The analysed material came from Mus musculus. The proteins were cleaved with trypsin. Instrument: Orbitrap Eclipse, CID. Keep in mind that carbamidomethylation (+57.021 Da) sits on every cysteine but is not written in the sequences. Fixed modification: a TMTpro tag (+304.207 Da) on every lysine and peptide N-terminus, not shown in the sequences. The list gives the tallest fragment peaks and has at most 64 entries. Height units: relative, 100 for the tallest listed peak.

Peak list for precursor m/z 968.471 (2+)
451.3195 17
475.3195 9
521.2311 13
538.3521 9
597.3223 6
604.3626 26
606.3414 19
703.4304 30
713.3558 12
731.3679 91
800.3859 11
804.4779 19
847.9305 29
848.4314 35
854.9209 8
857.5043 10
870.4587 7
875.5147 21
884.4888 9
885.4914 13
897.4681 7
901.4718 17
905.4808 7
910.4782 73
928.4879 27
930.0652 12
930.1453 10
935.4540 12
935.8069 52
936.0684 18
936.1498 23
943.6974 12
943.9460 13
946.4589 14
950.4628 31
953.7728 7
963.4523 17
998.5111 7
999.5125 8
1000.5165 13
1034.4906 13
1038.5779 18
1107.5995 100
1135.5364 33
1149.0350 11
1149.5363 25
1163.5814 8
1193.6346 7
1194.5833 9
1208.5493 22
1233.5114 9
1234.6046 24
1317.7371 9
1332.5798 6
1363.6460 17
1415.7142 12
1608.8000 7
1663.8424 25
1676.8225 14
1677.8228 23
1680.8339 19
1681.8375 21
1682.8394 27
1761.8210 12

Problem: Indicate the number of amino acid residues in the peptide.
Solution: Residues: 15.

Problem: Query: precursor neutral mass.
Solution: The expression (m/z − 1.00728) × 2 evaluates to 1934.927 Da.

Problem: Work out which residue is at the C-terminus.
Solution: The residue is arginine (R).

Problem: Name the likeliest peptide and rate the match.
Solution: GLEVTAYS[Phospho]PLGSSDR
Estimated confidence: 99%
Also possible: n/a

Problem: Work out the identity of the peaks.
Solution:
b8-H3PO4: 1107.5995
y7: 731.3679
y11-H3PO4: 1135.5364
b4: 703.4304
b3: 604.3626
b14-H3PO4: 1663.8424
y12-H3PO4: 1234.6046
b6: 875.5147
b5: 804.4779
b7: 1038.5779
y9-H3PO4: 963.4523
y13-H3PO4: 1363.6460
y10-H3PO4: 1034.4906
y5: 521.2311
y7-H2O: 713.3558
b10: 1415.7142
b14: 1761.8210
y8-H3PO4: 800.3859
b6-H2O: 857.5043
y11: 1233.5114
b10-H3PO4: 1317.7371
b2: 475.3195
y12: 1332.5798

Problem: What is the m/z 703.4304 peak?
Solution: Assignment for m/z 703.4304: b4, i.e. the first 4 residues (GLEV), charge 1+.

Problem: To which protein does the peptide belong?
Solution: Aldo-keto reductase family 1 member A1 (Akr1a1, Q9JII6), residues 204 to 218.

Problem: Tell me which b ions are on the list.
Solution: b2, b3, b4, b5, b6, b7, b10 and b14.